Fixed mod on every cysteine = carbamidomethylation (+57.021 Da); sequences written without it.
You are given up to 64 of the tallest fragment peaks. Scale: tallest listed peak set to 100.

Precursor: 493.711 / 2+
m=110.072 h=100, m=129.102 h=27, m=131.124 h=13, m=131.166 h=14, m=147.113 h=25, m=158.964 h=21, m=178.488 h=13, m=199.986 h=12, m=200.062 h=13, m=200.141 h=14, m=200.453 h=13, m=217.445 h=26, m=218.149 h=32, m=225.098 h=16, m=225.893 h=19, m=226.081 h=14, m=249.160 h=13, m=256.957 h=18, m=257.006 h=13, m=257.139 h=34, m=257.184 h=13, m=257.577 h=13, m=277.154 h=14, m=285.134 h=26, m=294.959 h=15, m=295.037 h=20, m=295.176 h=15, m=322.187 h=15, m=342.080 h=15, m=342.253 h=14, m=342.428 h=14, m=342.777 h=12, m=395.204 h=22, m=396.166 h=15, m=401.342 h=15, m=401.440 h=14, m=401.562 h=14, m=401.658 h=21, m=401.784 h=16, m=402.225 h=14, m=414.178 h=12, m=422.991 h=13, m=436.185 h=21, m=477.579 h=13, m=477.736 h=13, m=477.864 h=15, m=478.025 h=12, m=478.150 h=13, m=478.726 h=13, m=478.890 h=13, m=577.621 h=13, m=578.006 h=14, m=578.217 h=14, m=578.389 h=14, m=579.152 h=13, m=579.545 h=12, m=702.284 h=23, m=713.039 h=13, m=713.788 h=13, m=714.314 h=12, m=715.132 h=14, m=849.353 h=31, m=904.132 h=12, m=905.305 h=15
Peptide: HFEHCEK (95%)
Formula: C42H59N13O13S
Explained intensity: 28%
Protein match: Non-heme 11 kDa protein of cytochrome bc1 complex (A0A0F7SNS1)
Precursor neutral mass: 985.407 Da
Residues whose order the peaks leave open: C5-E6
Peaks accounted for:
* 110.07 = Imm-H
* 129.10 = y1-H2O
* 147.11 = y1
* 257.14 = a2
* 285.13 = b2
* 396.17 = b3-H2O
* 414.18 = b3
* 436.19 = y3
* 702.28 = y5
* 849.35 = y6

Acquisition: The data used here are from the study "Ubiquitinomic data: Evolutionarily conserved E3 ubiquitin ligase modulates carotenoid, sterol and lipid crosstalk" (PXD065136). The biological source of the sample is Phaffia rhodozyma. Recorded for this sample: strain: CBS 6938; genotype: wild type; material: cells; time: 12 h culture; extract: K-ε-GG ubiquitin remnant peptide enrichment. Peptides were produced with trypsin as the protease. Spectra from Q Exactive HF-X, fragmentation method HCD.